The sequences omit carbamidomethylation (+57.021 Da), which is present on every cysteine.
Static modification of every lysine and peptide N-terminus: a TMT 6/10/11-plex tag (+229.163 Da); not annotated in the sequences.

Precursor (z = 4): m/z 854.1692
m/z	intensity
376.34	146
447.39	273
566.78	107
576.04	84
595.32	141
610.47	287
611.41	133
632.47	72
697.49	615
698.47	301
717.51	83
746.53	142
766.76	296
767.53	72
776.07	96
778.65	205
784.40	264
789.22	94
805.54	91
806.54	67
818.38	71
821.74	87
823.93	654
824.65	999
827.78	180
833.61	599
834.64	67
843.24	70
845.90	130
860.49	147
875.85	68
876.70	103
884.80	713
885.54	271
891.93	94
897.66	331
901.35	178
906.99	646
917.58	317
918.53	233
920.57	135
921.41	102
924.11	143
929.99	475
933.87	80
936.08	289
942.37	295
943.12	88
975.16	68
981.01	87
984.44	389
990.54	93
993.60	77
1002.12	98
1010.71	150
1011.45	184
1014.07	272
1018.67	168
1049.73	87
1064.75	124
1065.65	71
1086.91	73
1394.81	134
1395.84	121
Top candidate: TTYPIDETMIHN[Deamidated]GPPHNSNFGYSYAK (85%)
Mods: deamidation on N12
Molecular formula: C148[13C]8H227N35[15N]2O47S
Monoisotopic mass: 3412.6440 Da
Mass error: +1.1 ppm
Matched intensity: 46%
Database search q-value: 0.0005
Protein match: GDP-L-fucose synthase (GFUS, Q13630)
Location: 122-147
Observed mass: 3412.648 Da
Peak labels: 884.80: y14^2+; 823.93: b12^2+; 697.49: y4; 917.58: y6; 698.47: y4 iso1; 766.76: b11^2+; 942.37: y15^2+; 610.47: y3; 447.39: y2; 784.40: b19^3+; 918.53: y6 iso1; 901.35: b14^2+; 1010.71: y16^2+; 860.49: y5; 376.34: y1; 595.32: b3; 920.57: b6; 1394.81: b10; 611.41: y3 iso1; 1064.75: y7; 1395.84: b10 iso1; 921.41: b6 iso1; 789.22: y19^3+; 805.54: b5; 1049.73: b7; 1065.65: y7 iso1

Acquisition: The sample under study is from Homo sapiens. The sample: run type: fraction series; strain: Jurkat; material: cells; health: T-cell acute lymphoblastic leukemia cell line; time: 4 hours; tmt channels: vehicle (DMSO) x3, ALV1 1 µM, ALV2 1 µM; fraction: 13. enzyme=trypsin. For these measurements the instrument was Orbitrap Fusion Lumos and fragmentation was done by CID. The fragment scans are low resolution (about ±0.5 m/z).